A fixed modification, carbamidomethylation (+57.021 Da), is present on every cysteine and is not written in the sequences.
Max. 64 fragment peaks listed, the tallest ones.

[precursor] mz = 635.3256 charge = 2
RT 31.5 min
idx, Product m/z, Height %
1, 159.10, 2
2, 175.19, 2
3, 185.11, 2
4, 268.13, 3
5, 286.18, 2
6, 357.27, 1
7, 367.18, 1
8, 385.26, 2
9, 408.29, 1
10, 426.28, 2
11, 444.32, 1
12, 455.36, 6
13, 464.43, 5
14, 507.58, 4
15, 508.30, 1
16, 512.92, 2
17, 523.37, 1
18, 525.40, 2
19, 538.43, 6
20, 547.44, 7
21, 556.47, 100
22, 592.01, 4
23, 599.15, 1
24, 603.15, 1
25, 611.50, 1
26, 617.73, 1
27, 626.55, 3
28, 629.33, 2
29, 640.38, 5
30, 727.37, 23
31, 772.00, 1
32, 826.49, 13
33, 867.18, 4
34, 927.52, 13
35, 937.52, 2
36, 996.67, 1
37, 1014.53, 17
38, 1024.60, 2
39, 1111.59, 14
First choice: SAPSTVSSSYKR
Assignment confidence: near certain, 99%
Elemental formula: C53H88N16O20
Monoisotopic mass: 1268.6361 Da
Error: +0.4 ppm
Explained intensity: 83%
Cleavages seen: 8 of 11
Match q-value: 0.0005
Assignments: y1 175.19 | y5 640.38 | y6 727.37 | y7 826.49 | y8 927.52 | y8^2+ 464.43 | y9 1014.53 | y10 1111.59 | y10^2+ 556.47 | y11^2+ 592.01 | y2-NH3 286.18 | y8-H2O^2+ 455.36 | y10-H2O^2+ 547.44 | b6-H2O 525.40 | p-H2O^2+ 626.55

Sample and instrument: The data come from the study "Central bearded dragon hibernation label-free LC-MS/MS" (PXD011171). Species sampled: Pogona vitticeps. Proteins were proteolysed with trypsin. Data were collected on Orbitrap Fusion Lumos. Low-resolution MS/MS; allow 0.5 m/z on fragment masses.